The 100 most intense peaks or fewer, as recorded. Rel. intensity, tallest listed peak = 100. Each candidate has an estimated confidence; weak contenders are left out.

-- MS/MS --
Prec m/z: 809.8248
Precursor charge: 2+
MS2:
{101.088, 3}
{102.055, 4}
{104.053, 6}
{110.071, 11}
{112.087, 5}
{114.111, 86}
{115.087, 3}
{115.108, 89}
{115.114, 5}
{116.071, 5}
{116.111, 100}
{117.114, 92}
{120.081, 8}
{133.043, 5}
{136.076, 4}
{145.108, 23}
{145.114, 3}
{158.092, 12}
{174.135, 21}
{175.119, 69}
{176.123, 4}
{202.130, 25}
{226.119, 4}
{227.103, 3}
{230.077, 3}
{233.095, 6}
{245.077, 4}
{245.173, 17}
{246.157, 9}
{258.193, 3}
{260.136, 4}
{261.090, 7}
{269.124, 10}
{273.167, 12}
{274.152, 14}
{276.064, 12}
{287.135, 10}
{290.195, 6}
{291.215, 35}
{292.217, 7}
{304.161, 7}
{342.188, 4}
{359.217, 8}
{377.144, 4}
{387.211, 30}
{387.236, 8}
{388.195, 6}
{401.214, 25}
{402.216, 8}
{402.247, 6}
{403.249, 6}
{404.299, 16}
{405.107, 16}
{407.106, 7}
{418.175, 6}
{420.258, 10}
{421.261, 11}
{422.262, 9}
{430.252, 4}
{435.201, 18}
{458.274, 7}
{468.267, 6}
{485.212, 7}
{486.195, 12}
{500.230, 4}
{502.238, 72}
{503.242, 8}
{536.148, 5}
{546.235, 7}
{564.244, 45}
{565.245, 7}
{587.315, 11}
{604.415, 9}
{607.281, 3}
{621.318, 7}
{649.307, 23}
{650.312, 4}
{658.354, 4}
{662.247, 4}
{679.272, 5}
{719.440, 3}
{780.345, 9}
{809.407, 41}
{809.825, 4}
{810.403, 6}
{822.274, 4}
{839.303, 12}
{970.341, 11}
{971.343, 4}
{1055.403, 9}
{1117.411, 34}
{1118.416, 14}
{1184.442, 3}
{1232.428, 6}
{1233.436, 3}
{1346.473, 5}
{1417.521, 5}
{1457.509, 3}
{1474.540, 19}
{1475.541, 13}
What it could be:
1) [+144.1021]-GANDFMC[+57.0215]DEMER (confidence 0.99)
Theoretical neutral mass: 1617.6343 Da; Precursor mass error: +0.4 ppm; Matched intensity: 73%; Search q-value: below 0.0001; Order taken from the database: none
Annotated peaks:
102.06,imm. E
104.05,imm. M
112.09,imm. R-NH3
114.11,reporter
115.11,reporter
115.11,reporter
116.11,reporter
117.11,reporter
120.08,imm. F
133.04,imm. C(cam)
145.11,tag ion
158.09,y1-NH3
174.14,a1
175.12,y1
176.12,y1 iso1
202.13,b1
230.08,internal ND
233.10,internal EM-CO
245.08,internal DE
245.17,a2
261.09,internal EM
273.17,b2
276.06,internal C[+57.0215]D
287.14,y2-NH3
304.16,y2
359.22,a3
377.14,internal NDF
387.21,b3
405.11,internal C[+57.0215]DE
407.11,internal MC[+57.0215]D
418.18,y3-NH3
435.20,y3
485.21,b4-NH3
502.24,b4
503.24,b4 iso1
536.15,internal MC[+57.0215]DE
546.24,y4-H2O
564.24,y4
565.25,y4 iso1
649.31,b5
650.31,b5 iso1
662.25,y5-NH3
679.27,y5
780.35,b6
809.83,parent 2+
822.27,y6-NH3
839.30,y6
970.34,y7
971.34,y7 iso1
1055.40,b8
1117.41,y8
1118.42,y8 iso1
1184.44,b9
1232.43,y9
1233.44,y9 iso1
1346.47,y10
1417.52,y11

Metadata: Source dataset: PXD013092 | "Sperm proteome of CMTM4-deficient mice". The biological material was derived from Mus musculus. Recorded for this sample: material: sperm; itraq mix: Cmtm4 knockout and wild type. Cleaved with trypsin. MS/MS acquired on Q Exactive.